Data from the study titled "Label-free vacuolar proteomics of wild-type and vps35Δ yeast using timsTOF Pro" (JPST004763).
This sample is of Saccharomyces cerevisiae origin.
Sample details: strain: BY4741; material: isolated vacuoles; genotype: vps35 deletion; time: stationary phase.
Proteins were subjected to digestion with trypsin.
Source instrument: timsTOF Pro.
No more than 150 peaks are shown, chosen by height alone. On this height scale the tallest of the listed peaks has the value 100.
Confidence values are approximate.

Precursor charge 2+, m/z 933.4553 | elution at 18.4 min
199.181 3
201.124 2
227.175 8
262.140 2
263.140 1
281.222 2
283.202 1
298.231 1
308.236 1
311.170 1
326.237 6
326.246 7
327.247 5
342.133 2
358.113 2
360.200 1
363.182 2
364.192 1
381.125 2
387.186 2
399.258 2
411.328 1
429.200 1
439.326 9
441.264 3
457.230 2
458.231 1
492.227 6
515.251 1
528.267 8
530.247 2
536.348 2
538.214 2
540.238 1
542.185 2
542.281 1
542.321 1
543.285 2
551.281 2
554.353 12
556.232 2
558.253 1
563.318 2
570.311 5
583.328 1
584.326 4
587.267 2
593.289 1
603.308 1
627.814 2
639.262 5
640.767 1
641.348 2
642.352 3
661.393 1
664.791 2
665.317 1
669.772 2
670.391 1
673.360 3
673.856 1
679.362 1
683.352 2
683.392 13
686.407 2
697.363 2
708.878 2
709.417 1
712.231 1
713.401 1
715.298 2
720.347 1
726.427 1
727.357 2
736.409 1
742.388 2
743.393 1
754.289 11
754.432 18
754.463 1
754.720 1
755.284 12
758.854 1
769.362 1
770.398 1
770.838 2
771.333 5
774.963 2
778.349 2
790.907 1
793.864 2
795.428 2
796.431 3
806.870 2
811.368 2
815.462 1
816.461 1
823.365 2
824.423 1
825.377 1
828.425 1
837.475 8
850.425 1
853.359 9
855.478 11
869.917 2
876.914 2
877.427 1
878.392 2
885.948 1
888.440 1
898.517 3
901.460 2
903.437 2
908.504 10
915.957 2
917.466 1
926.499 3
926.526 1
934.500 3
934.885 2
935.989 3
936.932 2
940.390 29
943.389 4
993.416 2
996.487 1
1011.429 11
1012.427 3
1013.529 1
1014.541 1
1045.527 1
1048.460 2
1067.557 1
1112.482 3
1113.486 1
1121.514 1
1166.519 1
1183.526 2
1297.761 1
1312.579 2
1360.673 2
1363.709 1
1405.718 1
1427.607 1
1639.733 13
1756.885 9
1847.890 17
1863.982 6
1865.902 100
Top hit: ILVLDEATASVDM(+15.99)ETDK (firm)
Molecular formula: C78H132N18O32S; Monoisotopic mass: 1864.8976 Da; Error: -0.8 ppm; Matched intensity: 57%; Bonds covered: 15 of 16; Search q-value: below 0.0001; From protein: Bile pigment transporter 1 (BPT1, P14772); Position in protein: 1476-1492; Organism: Saccharomyces cerevisiae; Precursor neutral mass: 1864.896 Da; Order taken from the database: D16-K17
Fragment assignments: 262.140 -> y2; 363.182 -> y3; 492.227 -> y4; 639.262 -> y5; 754.289 -> y6; 853.359 -> y7; 940.390 -> y8; 1011.429 -> y9; 1112.482 -> y10; 1183.526 -> y11; 770.838 -> y14 2+; 1639.733 -> y15; 876.914 -> y16 2+; 227.175 -> b2; 326.246 -> b3; 439.326 -> b4; 554.353 -> b5; 683.392 -> b6; 754.432 -> b7; 855.478 -> b8; 926.526 -> b9; 993.416 -> y9-H2O; 811.368 -> y15-H2O 2+; 308.236 -> b3-H2O; 536.348 -> b5-H2O; 837.475 -> b8-H2O; 908.504 -> b9-H2O; 199.181 -> a2; 898.517 -> a9; 901.460 -> p-CH4SO 2+; 1865.902 -> p; 429.200 -> internal LDEA; 457.230 -> internal VLDE; 458.231 -> internal VLDE 13C; 1012.427 -> y9 13C; 1113.486 -> y10 13C